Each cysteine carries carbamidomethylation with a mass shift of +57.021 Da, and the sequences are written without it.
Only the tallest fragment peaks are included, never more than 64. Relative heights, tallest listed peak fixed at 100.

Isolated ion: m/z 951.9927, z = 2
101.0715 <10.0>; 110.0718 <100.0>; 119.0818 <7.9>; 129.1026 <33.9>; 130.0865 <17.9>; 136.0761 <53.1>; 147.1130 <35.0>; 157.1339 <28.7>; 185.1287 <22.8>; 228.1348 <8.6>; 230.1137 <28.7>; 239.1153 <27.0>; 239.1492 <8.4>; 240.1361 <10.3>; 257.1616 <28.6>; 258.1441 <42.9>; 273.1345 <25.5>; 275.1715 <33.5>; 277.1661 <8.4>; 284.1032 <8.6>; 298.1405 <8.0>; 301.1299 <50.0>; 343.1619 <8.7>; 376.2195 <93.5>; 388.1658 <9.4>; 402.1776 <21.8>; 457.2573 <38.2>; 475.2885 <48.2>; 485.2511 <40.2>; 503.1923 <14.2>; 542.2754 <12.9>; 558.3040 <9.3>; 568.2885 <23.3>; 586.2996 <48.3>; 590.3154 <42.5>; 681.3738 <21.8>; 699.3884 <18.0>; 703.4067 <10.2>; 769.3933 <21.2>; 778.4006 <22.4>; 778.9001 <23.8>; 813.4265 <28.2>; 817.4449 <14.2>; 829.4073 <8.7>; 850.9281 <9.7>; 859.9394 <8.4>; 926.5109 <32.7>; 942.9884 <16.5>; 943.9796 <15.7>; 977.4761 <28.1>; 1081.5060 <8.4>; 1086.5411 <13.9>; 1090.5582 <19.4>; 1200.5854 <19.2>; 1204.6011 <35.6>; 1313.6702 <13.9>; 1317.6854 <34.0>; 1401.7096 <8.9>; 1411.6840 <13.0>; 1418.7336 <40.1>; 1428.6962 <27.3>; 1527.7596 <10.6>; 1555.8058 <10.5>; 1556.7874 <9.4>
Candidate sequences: {"AIYHTLNLCNIDVTQK": "99%"}
Formula: C83H135N23O26S; Monoisotopic mass: 1901.9669 Da; Precursor error: +2.1 ppm; Explained intensity: 92%; Bond coverage: 14 of 15; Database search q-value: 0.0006; Order not fixed by the main ion series: A1-I2
Peak assignments:
101.0715 <10.0> (immonium Q); 110.0718 <100.0> (immonium H); 119.0818 <7.9> (unassigned); 129.1026 <33.9> (y1-H2O); 130.0865 <17.9> (y1-NH3); 136.0761 <53.1> (immonium Y); 147.1130 <35.0> (y1); 157.1339 <28.7> (a2); 185.1287 <22.8> (b2); 228.1348 <8.6> (int LN); 230.1137 <28.7> (int TQ); 239.1153 <27.0> (int HT); 239.1492 <8.4> (unassigned); 240.1361 <10.3> (unassigned); 257.1616 <28.6> (y2-H2O); 258.1441 <42.9> (y2-NH3); 273.1345 <25.5> (int YH-CO); 275.1715 <33.5> (y2); 277.1661 <8.4> (unassigned); 284.1032 <8.6> (unassigned); 298.1405 <8.0> (unassigned); 301.1299 <50.0> (int YH); 343.1619 <8.7> (int NID); 376.2195 <93.5> (y3); 388.1658 <9.4> (int NLC); 402.1776 <21.8> (int YHT); 457.2573 <38.2> (a4); 475.2885 <48.2> (y4); 485.2511 <40.2> (b4); 503.1923 <14.2> (int CNID); 542.2754 <12.9> (unassigned); 558.3040 <9.3> (a5); 568.2885 <23.3> (b5-H2O); 586.2996 <48.3> (b5); 590.3154 <42.5> (y5); 681.3738 <21.8> (b6-H2O); 699.3884 <18.0> (b6); 703.4067 <10.2> (y6); 769.3933 <21.2> (y13-H2O++); 778.4006 <22.4> (y13++); 778.9001 <23.8> (y13++ isotope); 813.4265 <28.2> (b7); 817.4449 <14.2> (y7); 829.4073 <8.7> (unassigned); 850.9281 <9.7> (y14-H2O++); 859.9394 <8.4> (y14++); 926.5109 <32.7> (b8); 942.9884 <16.5> (prec-H2O++); 943.9796 <15.7> (unassigned); 977.4761 <28.1> (y8); 1081.5060 <8.4> (unassigned); 1086.5411 <13.9> (b9); 1090.5582 <19.4> (y9); 1200.5854 <19.2> (b10); 1204.6011 <35.6> (y10); 1313.6702 <13.9> (b11); 1317.6854 <34.0> (y11); 1401.7096 <8.9> (y12-NH3); 1411.6840 <13.0> (unassigned); 1418.7336 <40.1> (y12); 1428.6962 <27.3> (b12); 1527.7596 <10.6> (b13); 1555.8058 <10.5> (y13); 1556.7874 <9.4> (unassigned)

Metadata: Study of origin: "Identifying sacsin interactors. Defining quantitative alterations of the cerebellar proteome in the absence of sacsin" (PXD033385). The study's record names Homo sapiens and Mus musculus. Recorded for this sample: strain: SH-SY5Y; material: SH-SY5Y cells differentiated into neurons; genotype: SACS knockout; treatment: anti-sacsin immunoprecipitation; extract: sacsin immunoprecipitation eluate; method: Q Exactive HF. Cleavage enzyme: trypsin. Fragmentation technique: HCD.